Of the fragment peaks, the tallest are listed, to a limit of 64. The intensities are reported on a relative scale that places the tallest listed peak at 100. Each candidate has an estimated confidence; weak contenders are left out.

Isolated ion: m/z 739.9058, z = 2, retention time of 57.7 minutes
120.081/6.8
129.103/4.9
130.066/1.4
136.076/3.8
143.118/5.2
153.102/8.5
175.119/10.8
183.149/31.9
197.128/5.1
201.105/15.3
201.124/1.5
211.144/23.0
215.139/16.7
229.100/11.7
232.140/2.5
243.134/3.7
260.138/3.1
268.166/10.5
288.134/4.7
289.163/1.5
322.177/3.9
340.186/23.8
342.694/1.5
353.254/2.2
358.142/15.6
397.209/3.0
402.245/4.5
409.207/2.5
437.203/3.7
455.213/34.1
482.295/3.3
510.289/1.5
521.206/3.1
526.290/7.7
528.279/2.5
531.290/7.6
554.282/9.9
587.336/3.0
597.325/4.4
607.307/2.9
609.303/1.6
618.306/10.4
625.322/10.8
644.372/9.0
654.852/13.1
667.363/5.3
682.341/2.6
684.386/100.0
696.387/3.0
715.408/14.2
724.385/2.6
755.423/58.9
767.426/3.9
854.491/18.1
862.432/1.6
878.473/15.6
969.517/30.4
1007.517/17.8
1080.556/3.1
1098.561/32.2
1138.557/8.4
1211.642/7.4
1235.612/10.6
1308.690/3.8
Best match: GLPLEDVAPPAMLR (confidence 99%)
Elemental formula: C66H111N17O19S; Calculated mass: 1477.7963 Da; Protein: Small ribosomal subunit protein uS5 (rpsE, Q0RRQ4); Species: Frankia alni; Precursor neutral mass: 1477.797 Da; Residues whose order the peaks leave open: G1-L2, P10-L13
Marked peaks: 175.119 y1+, 587.336 y5+, 684.386 y6+, 755.423 y7+, 854.491 y8+, 969.517 y9+, 1098.561 y10+, 1211.642 y11+, 1308.690 y12+, 654.852 y12++, 268.166 b3+, 510.289 b5+, 625.322 b6+, 724.385 b7+, 667.363 y6-NH3+, 1080.556 y10-H2O+, 597.325 y11-H2O++, 153.102 b2-H2O+, 607.307 b6-H2O+, 143.118 a2+, 482.295 a5+, 183.149 int LP-CO, 211.144 int LP, 215.139 int LE-CO, 243.134 int LE, 322.177 int PLE-H2O, 340.186 int PLE, 455.213 int PLED, 554.282 int PLEDV

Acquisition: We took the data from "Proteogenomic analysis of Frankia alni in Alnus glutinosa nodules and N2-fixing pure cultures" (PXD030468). Sampled organism(s): Frankia alni. Proteogenomic comparison of the nitrogen-fixing actinobacterium Frankia alni in symbiosis (Alnus glutinosa root nodules, 21 days after inoculation) with nitrogen-replete pure cultures grown on propionate and ammonium. Proteins were quantified by spectral counting to find those more or less abundant in nodules. Sample conditions: strain: ACN14a. Digested with trypsin. Spectra were acquired on Q Exactive HF.